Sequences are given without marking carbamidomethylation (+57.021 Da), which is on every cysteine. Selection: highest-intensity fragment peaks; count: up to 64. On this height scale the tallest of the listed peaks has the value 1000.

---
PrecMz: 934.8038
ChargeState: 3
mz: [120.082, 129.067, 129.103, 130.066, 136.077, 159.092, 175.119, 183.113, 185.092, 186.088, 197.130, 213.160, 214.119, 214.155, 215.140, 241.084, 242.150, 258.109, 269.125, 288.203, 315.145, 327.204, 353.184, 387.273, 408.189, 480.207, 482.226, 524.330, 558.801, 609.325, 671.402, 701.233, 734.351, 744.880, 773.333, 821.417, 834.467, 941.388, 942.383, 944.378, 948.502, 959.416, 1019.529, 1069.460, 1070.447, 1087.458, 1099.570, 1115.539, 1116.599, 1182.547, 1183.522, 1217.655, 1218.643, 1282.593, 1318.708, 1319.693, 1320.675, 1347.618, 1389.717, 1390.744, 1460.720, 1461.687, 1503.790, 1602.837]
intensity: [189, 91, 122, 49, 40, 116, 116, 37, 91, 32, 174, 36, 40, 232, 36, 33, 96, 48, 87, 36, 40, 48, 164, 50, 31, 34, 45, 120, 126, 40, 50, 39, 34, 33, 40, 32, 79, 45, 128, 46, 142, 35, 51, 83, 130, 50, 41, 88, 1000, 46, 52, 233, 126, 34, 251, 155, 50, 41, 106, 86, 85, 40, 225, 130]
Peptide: QIQECNWQIVNATTPANYFHVLR
Certainty: 99%
Other contenders: none in contention
Modified residues: only the fixed ones | Calculated mass: 2801.3708 Da | Error: +6.7 ppm | Matched intensity: 74% | Cleavages seen: 18 of 22 | Neutral mass: 2801.390 Da
Fragment ions: y1 175.12 | y2 288.20 | y3 387.27 | y4 524.33 | y5 671.40 | y6 834.47 | y7 948.50 | y8 1019.53 | y9 1116.60 | y9^2 558.80 | y10 1217.66 | y10^2 609.33 | y11 1318.71 | y12 1389.72 | y13 1503.79 | y14 1602.84 | b2 242.15 | b6 773.33 | b7 959.42 | b8 1087.46 | y9-NH3 1099.57 | b3-NH3 353.18 | b4-NH3 482.23 | b7-H2O 941.39 | b7-NH3 942.38 | b8-H2O 1069.46 | b8-NH3 1070.45 | b9-H2O 1182.55 | b9-NH3 1183.52 | b10-NH3 1282.59 | a2 214.16 | int NA 186.09 | int IV 213.16 | int VN 214.12 | int QE 258.11 | int WQ 315.15 | int IVN 327.20 | imm. F 120.08 | imm. Y 136.08 | imm. W 159.09

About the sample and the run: The sample was obtained from Arabidopsis thaliana. The sample: strain: Col-0; genotype: wild type; material: seedlings (cotyledons); treatment: none (no lincomycin); time: 6 days after sowing; extract: soluble protein fraction. The digesting enzyme was trypsin. Data were collected on Q Exactive.